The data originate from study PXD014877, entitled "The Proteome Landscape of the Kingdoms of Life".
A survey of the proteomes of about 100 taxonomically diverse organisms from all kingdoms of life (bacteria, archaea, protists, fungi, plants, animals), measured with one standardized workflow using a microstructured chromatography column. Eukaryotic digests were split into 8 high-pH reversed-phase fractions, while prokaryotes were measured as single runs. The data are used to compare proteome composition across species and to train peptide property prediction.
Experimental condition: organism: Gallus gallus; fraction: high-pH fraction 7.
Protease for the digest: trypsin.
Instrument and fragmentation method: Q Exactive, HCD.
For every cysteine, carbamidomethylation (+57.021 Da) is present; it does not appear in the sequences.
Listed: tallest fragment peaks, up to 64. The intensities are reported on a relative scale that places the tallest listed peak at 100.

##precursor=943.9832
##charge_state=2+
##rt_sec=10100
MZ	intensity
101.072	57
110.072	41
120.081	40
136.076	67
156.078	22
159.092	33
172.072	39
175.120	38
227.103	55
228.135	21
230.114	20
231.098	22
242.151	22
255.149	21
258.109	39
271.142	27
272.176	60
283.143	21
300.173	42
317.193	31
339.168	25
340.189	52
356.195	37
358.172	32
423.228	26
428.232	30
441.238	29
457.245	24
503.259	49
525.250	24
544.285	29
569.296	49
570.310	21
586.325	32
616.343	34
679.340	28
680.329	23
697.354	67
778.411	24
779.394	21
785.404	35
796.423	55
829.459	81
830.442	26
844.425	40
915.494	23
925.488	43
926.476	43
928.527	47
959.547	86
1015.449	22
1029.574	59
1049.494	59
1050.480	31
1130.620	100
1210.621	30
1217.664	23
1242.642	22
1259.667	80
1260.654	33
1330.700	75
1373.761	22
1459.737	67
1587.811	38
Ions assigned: 175.120 y1; 317.193 y3; 503.259 y5; 616.343 y6; 829.459 y8; 928.527 y9; 1029.574 y10; 1130.620 y11; 1259.667 y12; 1330.700 y13; 1459.737 y14; 1587.811 y15; 300.173 b2; 428.232 b3; 1242.642 y12-NH3; 785.404 y15-H2O++; 272.176 a2; 258.109 ADA internal; 101.072 immonium Q; 159.092 immonium W
Interpretation: WLQEAETTVNVLADAAR
Chance of being right: 99%
Modified residues: none
Formula: C82H131N23O28
Theoretical neutral mass: 1885.9534 Da
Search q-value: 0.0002
Protein match: Utrophin (UTRN, A0A8V0XEV5)
Position in protein: 2503-2519
Measured neutral mass: 1885.952 Da